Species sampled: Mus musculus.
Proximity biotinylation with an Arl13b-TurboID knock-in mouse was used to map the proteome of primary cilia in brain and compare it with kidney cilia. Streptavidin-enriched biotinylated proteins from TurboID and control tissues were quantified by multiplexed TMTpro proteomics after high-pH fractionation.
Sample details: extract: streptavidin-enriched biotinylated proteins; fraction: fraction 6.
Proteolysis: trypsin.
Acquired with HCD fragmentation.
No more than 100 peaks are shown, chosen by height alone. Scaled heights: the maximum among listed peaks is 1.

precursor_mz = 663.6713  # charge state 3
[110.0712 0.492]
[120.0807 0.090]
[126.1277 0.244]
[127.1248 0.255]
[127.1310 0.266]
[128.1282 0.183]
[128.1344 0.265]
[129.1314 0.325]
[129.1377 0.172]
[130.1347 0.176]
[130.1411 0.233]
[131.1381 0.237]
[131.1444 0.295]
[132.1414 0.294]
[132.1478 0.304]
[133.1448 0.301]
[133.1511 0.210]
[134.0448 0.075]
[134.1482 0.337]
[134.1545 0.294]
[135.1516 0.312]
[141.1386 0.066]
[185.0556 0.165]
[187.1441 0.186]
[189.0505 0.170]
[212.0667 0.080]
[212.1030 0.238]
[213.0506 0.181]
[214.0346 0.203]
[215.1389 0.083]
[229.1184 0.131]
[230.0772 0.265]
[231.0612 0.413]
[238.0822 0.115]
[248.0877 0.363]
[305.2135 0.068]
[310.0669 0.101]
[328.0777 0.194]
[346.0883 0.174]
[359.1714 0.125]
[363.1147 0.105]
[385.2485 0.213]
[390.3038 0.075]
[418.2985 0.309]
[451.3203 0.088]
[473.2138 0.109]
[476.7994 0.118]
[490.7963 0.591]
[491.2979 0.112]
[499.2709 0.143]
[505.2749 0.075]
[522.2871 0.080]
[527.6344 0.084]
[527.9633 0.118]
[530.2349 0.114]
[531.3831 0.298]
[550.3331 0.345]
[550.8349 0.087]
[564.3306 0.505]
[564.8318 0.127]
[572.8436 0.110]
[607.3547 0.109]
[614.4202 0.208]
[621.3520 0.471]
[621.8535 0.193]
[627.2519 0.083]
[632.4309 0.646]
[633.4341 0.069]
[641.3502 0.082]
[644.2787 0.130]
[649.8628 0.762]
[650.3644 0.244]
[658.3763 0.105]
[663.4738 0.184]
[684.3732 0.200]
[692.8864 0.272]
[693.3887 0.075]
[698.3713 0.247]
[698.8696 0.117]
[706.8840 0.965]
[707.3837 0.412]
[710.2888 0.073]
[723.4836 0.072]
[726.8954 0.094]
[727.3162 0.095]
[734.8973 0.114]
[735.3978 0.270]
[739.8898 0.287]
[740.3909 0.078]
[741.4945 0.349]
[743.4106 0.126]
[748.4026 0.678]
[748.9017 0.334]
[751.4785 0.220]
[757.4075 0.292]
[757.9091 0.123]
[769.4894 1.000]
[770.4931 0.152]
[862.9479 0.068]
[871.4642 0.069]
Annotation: 248.09: y_2, 363.11: y_3, 418.30: b_1, 531.38: b_2, 632.43: b_3, 769.49: b_4, 385.25: b_4^2, 490.80: b_6^2, 564.33: b_7^2, 621.35: b_8^2, 649.86: b_9^2, 706.88: b_10^2, 757.41: b_11^2, 871.46: b_13^2, 230.08: y_2-18, 231.06: y_2-17, 346.09: y_3-17, 614.42: b_3-18, 751.48: b_4-18, 641.35: b_9-17^2, 698.37: b_10-17^2, 748.40: b_11-18^2, 862.95: b_13-17^2, 390.30: a_1, 741.49: a_4, 187.14: int IT-28, 212.10: int PN, 215.14: int IT, 229.12: int LD, 359.17: int PNF, 473.21: int PNFN, 530.23: int PNFNG, 644.28: int PNFNGN, 110.07: immonium H, 120.08: immonium F, 305.21: intact tag, 126.13: tag reporter, 127.12: tag reporter, 127.13: tag reporter, 128.13: tag reporter, 128.13: tag reporter, 129.13: tag reporter, 129.14: tag reporter, 130.13: tag reporter, 130.14: tag reporter, 131.14: tag reporter, 131.14: tag reporter, 132.14: tag reporter, 132.15: tag reporter, 133.14: tag reporter, 133.15: tag reporter, 134.15: tag reporter, 134.15: tag reporter, 135.15: tag reporter, 491.30: b_6^2 isotope, 564.83: b_7^2 isotope, 621.85: b_8^2 isotope, 633.43: b_3 isotope, 650.36: b_9^2 isotope, 698.87: b_10-17^2 isotope, 707.38: b_10^2 isotope, 748.90: b_11-18^2 isotope, 757.91: b_11^2 isotope, 770.49: b_4 isotope
Candidate peptides: {"[TMTpro]-IITHPNFNGNTLDND": 0.99}
Modifications: a TMTpro tag on the N-terminus; Chemical formula: C80[13C]7H134N22[15N]2O29; Precursor error: -0.2 ppm; Explained intensity: 79%; Taxon: Sus scrofa; Precursor neutral mass: 1987.992 Da